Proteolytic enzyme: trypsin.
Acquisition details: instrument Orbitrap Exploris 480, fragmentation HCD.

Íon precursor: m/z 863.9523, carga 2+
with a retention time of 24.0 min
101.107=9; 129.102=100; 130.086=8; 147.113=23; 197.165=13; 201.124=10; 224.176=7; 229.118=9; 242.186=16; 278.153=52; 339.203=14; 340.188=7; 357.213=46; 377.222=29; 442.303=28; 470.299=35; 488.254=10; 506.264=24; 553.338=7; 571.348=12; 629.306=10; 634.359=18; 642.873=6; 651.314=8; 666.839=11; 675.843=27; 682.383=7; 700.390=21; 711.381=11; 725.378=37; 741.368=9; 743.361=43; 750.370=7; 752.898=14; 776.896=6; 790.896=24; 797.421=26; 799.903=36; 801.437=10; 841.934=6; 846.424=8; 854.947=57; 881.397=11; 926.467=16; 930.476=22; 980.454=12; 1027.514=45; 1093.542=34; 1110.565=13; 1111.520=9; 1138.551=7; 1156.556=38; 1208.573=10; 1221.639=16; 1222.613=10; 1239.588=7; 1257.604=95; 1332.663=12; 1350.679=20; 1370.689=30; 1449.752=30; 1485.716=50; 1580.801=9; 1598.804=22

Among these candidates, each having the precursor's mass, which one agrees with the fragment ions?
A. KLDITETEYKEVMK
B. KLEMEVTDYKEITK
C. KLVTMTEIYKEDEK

Answer: A
Tally of matched b and y ions: 31 for A, 8 for B and 9 for C.

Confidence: 0.99
Ion assignments: y1 (147.113) | y2 (278.153) | y3 (377.222) | y4 (506.264) | y5 (634.359) | y6 (797.421) | y7 (926.467) | y8 (1027.514) | y9 (1156.556) | y10 (1257.604) | y10^2 (629.306) | y11 (1370.689) | y12 (1485.716) | y12^2 (743.361) | y13 (1598.804) | y13^2 (799.903) | b2 (242.186) | b3 (357.213) | b4 (470.299) | b5 (571.348) | b6 (700.390) | b7 (801.437) | b8 (930.476) | b9 (1093.542) | b10 (1221.639) | b11 (1350.679) | b11^2 (675.843) | b12 (1449.752) | b12^2 (725.378) | b13 (1580.801) | b13^2 (790.896) | y1-H2O (129.102) | y1-NH3 (130.086) | y4-H2O (488.254) | y9-H2O (1138.551) | y10-H2O (1239.588) | b2-H2O (224.176) | b3-H2O (339.203) | b3-NH3 (340.188) | b5-H2O (553.338) | b6-H2O (682.383) | b11-H2O (1332.663) | b11-H2O^2 (666.839) | a1 (101.107) | a4 (442.303) | p-H2O^2 (854.947) | internal LD-CO (201.124) | internal LD (229.118)